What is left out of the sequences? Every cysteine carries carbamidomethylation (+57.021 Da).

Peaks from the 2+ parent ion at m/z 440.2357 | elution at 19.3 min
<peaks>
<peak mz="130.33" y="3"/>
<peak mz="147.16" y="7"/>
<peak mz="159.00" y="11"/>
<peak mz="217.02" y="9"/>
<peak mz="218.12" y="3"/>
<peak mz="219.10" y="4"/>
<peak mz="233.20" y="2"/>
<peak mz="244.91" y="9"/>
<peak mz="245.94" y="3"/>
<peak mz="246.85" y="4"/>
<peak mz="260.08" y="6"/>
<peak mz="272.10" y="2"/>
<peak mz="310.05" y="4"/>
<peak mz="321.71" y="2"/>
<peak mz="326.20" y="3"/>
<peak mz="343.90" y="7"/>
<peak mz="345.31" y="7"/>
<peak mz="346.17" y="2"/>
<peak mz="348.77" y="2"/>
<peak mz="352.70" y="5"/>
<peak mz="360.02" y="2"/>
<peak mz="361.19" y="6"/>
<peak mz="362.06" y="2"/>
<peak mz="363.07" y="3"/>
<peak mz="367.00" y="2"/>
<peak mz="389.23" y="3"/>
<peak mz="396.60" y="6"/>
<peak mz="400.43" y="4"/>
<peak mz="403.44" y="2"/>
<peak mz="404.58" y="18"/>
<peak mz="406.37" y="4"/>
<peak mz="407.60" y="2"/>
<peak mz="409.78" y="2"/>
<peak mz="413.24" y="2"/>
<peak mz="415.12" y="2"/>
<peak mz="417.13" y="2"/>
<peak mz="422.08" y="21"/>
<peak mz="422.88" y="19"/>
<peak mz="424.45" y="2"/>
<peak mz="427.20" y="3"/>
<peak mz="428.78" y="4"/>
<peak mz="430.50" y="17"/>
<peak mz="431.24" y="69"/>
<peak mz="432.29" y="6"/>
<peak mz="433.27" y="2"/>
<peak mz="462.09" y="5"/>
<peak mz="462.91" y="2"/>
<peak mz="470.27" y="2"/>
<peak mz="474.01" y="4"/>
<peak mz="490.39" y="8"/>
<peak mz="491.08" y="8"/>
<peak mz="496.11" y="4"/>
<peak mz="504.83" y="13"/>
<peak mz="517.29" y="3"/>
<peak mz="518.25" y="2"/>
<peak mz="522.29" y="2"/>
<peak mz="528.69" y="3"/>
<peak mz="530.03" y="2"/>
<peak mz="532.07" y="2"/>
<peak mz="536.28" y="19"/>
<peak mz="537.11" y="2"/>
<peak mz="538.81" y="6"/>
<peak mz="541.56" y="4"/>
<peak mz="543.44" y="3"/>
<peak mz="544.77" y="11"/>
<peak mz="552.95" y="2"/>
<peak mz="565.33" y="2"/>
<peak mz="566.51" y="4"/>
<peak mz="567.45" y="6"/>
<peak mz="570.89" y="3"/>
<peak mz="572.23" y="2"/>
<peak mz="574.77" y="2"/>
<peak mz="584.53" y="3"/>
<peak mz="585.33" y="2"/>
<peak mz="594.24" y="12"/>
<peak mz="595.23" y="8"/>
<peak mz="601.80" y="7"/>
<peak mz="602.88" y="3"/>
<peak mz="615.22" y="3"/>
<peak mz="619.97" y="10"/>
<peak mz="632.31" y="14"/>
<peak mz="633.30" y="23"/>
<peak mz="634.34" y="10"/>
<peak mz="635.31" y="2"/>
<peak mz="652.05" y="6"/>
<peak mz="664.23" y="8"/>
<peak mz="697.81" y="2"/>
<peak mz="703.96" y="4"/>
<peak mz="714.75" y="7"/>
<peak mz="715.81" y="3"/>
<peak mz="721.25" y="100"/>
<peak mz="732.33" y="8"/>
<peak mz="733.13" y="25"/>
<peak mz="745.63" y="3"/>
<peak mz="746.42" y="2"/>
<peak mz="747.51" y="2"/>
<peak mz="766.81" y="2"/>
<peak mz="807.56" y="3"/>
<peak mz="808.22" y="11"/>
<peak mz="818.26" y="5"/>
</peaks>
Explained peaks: 721.25 [y6], 431.24 [prec-H2O++], 733.13 [b7], 536.28 [y4], 404.58 [y7++], 808.22 [y7], 159.00 [b2], 619.97 [b6], 491.08 [b5], 664.23 [y5], 343.90 [b4], 260.08 [y2], 389.23 [y3], 537.11 [y4 isotope]
Best match: ASGQFEIK
Conf.: high, 99%
Matched intensity: 42%
Cleavages seen: 7 of 7
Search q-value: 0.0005
Precursor neutral mass: 878.457 Da

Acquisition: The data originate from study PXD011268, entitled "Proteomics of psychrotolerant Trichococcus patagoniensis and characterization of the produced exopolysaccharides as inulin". Origin (species): Trichococcus patagoniensis. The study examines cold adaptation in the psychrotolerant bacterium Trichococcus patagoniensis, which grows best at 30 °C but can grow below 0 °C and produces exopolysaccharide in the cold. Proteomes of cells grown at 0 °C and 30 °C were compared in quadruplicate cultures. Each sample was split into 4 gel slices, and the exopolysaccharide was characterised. The sample: strain: DSM 18806T; material: cells; treatment: growth at 0 °C; extract: French press lysate, in-gel tryptic digest; fraction: gel slice c. The peptides come from proteins digested with trypsin. Spectra were recorded on LTQ Orbitrap using CID fragmentation. Fragments were measured at unit resolution, so match them within 0.5 m/z.